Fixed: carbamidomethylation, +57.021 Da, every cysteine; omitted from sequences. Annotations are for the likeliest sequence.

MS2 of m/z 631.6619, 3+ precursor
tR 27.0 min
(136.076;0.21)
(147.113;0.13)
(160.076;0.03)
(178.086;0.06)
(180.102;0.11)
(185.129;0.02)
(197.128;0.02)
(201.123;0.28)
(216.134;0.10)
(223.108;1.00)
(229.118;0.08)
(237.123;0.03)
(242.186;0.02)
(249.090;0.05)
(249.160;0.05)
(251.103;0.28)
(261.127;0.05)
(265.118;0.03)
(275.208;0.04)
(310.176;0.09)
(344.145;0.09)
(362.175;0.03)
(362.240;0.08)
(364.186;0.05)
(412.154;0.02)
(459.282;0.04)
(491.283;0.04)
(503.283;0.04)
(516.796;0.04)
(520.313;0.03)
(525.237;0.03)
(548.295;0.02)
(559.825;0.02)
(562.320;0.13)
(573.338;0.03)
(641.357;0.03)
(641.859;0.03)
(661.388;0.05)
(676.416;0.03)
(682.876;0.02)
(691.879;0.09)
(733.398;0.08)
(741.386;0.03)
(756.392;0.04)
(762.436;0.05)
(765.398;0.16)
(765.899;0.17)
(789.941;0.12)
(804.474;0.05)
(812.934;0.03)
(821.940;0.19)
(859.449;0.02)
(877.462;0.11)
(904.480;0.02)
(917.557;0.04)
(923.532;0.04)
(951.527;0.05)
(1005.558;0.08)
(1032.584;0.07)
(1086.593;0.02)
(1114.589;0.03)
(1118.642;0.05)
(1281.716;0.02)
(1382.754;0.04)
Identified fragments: imm Y = 136.08 | y1 = 147.11 | int. TV = 201.12 | int. SK = 216.13 | a2 = 223.11 | int. TY-CO = 237.12 | int. LK = 242.19 | int. M(ox)T = 249.09 | b2 = 251.10 | int. IM(ox) = 261.13 | int. TY = 265.12 | y2 = 275.21 | int. IM(ox)T = 362.18 | y3 = 362.24 | b3 = 364.19 | int. M(ox)TY = 412.15 | y4 = 491.28 | y9²⁺ = 503.28 | int. YIM(ox)T = 525.24 | y14³⁺ = 548.30 | y10²⁺ = 559.83 | y5 = 562.32 | y11²⁺ = 641.36 | y11²⁺ 13C = 641.86 | y6 = 661.39 | y12-H2O²⁺ = 682.88 | y12²⁺ = 691.88 | y13-CH4SO²⁺ = 733.40 | y13-H2O²⁺ = 756.39 | y7 = 762.44 | y13²⁺ = 765.40 | y13²⁺ 13C = 765.90 | y14-CH4SO²⁺ = 789.94 | y14-H2O²⁺ = 812.93 | y14²⁺ = 821.94 | y8-H2O = 859.45 | y8 = 877.46 | y9 = 1005.56 | y10 = 1118.64 | y11 = 1281.72 | y12 = 1382.75
Candidate peptides:
#1 SYIM(ox)TYLKDTVAESKK (confidence 99%)
Mods: oxidation on M4
Elemental formula: C84H137N19O28S
Calculated monoisotopic mass: 1891.9601 Da
Precursor mass error: +2.0 ppm
Share of listed intensity explained: 79%
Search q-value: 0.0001
From protein: Membrane protease subunit, stomatin/prohibitin family, contains C-terminal Zn-ribbon domain (Cthe_1756, A3DG98)
Protein positions: 164-179
Measured neutral mass: 1891.964 Da

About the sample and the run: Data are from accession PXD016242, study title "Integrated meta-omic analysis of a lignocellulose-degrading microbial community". Recorded for this sample: organism: SEM1b microbial consortium (Ruminiclostridium thermocellum, Coprothermobacter proteolyticus, Methanothermobacter thermautotrophicus and others); material: cells from culture; medium: spruce cellulose medium; time: 23 h. The proteins were cleaved with trypsin. Spectra from Q Exactive, fragmentation method HCD.